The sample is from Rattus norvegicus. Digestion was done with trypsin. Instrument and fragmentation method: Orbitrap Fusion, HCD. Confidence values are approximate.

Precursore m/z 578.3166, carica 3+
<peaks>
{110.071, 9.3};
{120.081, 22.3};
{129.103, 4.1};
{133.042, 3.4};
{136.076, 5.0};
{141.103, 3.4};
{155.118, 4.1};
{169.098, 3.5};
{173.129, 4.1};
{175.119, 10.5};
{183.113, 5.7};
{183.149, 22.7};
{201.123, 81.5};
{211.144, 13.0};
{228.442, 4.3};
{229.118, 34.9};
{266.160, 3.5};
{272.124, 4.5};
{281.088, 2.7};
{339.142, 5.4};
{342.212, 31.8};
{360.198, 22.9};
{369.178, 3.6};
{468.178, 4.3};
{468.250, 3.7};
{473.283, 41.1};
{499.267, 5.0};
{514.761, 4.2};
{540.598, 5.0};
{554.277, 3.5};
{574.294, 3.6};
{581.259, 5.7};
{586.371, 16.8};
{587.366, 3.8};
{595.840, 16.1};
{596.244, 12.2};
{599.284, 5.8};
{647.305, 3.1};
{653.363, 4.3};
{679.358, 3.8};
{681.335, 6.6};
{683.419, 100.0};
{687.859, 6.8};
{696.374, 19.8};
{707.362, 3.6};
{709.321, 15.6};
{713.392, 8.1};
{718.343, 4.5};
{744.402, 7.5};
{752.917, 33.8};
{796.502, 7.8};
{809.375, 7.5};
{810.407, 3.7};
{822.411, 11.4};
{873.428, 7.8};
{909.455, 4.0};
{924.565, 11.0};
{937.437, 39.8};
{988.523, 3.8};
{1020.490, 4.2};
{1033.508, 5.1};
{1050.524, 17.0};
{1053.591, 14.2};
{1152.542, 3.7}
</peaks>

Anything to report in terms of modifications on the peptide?
None.

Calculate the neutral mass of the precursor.
The expression (m/z − 1.00728) × 3 evaluates to 1731.928 Da.

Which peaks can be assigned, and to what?
175.119 is y1 | 360.198 is y3 | 473.283 is y4 | 586.371 is y5 | 683.419 is y6 | 342.212 is y6 2+ | 796.502 is y7 | 924.565 is y8 | 1053.591 is y9 | 595.840 is y10 2+ | 696.374 is y12 2+ | 752.917 is y13 2+ | 229.118 is b2 | 809.375 is b7 | 937.437 is b8 | 1050.524 is b9 | 574.294 is b10 2+ | 687.859 is y12-NH3 2+ | 744.402 is y13-NH3 2+ | 1033.508 is b9-NH3 | 707.362 is b13-NH3 2+ | 201.123 is a2 | 183.149 is int. LP-CO | 211.144 is int. LP | 339.142 is int. SNH | 110.071 is immonium H

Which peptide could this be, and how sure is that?
DLISNHEQLPILGQR - high

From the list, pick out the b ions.
b2, b7, b8, b9 and b10.

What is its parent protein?
H-2 class II histocompatibility antigen gamma chain (Cd74, P10247), residues 6 to 20.

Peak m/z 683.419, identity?
m/z 683.419 is assigned as y6, that is, the last 6 residues (PILGQR), charge 1+.